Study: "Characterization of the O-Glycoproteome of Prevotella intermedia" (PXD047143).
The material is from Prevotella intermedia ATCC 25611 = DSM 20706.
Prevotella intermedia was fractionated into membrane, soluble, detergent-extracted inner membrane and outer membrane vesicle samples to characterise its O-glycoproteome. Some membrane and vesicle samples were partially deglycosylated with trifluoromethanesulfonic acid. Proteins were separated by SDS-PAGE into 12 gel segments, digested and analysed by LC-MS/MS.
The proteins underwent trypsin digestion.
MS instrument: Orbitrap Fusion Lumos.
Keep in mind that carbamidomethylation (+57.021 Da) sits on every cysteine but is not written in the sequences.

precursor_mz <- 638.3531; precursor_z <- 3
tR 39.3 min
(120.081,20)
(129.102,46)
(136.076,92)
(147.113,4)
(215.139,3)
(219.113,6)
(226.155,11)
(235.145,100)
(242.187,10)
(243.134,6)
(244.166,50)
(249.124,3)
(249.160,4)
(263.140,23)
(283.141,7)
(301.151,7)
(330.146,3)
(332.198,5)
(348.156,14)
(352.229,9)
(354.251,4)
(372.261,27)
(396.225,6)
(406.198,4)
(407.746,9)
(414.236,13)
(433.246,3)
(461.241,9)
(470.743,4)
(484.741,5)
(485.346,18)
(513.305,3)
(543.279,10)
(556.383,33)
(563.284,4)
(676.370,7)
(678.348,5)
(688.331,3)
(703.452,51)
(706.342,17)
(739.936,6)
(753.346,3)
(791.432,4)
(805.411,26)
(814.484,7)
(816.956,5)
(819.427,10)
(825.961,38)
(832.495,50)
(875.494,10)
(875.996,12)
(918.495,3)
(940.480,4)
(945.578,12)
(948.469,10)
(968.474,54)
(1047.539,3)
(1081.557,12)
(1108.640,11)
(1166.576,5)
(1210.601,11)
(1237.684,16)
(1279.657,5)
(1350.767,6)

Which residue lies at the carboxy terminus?
K (lysine).

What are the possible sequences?
YVGDKIEYIEFAIKPK
Probability correct: 0.99
Other candidates: -

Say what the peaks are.
120.081 -> imm(F), 129.102 -> y1-H2O, 136.076 -> imm(Y), 147.113 -> y1, 215.139 -> int. IE-CO, 219.113 -> int. FA, 226.155 -> y2-H2O, 235.145 -> a2, 242.187 -> int. KI, 243.134 -> int. IE, 244.166 -> y2, 263.140 -> b2, 301.151 -> int. GDK, 330.146 -> int. EFA-H2O, 332.198 -> int. FAI, 348.156 -> int. EFA, 352.229 -> y6^2, 354.251 -> y3-H2O, 372.261 -> y3, 406.198 -> int. IEY, 407.746 -> y7-H2O^2, 414.236 -> int. GDKI, 461.241 -> int. IEFA, 484.741 -> b8^2, 485.346 -> y4, 556.383 -> y5, 563.284 -> b5, 676.370 -> b6, 703.452 -> y6, 706.342 -> b12-NH3^2, 739.936 -> y12^2, 805.411 -> b7, 814.484 -> y7-H2O, 816.956 -> y14-H2O^2, 825.961 -> y14^2, 832.495 -> y7, 875.494 -> y15^2, 875.996 -> y15^2 iso1, 940.480 -> a8, 945.578 -> y8, 968.474 -> b8, 1081.557 -> b9, 1108.640 -> y9, 1210.601 -> b10, 1237.684 -> y10, 1350.767 -> y11

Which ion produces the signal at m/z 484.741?
That peak, m/z 484.741, is b8^2: the first 8 residues (YVGDKIEY), charge 2+.

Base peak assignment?
Identity of m/z 235.145: a2 - the first 2 residues (YV), charge 1+, minus CO.

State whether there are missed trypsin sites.
The sequence shows 1: after K5.